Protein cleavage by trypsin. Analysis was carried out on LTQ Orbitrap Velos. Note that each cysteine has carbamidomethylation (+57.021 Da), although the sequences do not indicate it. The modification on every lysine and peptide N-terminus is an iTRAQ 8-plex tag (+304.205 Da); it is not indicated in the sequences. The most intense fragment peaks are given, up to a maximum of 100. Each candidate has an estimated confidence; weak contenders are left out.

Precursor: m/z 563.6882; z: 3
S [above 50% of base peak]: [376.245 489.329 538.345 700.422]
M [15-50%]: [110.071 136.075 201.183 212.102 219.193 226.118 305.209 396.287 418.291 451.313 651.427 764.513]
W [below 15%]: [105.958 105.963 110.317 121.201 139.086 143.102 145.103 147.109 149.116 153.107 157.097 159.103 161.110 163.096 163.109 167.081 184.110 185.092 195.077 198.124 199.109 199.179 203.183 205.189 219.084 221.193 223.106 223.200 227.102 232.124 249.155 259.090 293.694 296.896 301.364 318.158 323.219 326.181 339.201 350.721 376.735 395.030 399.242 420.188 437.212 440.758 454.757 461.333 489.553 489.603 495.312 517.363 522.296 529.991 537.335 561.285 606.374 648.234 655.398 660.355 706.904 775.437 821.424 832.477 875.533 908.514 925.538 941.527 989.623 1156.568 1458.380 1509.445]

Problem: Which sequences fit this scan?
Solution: {"AIPNPQIISK": "99%"}

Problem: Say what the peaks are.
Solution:
- internal PN, 212.102
- internal PQ, 226.118
- cleaved tag, 305.209
- internal PQI, 339.201
- b1, 376.245
- internal PNPQ, 437.212
- y1, 451.313
- a2, 461.333
- b2, 489.329
- y6++, 495.312
- y2, 538.345
- y3, 651.427
- b4, 700.422
- y4, 764.513
- y5-NH3, 875.533
- b6-NH3, 908.514
- b6, 925.538
- y6, 989.623

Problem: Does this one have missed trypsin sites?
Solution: No missed sites.

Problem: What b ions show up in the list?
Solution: b1, b2, b4 and b6.

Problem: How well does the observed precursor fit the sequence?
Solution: That is an error of -1.1 ppm, since the calculated m/z is 563.6888.

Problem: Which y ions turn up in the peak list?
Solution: y1, y2, y3, y4 and y6.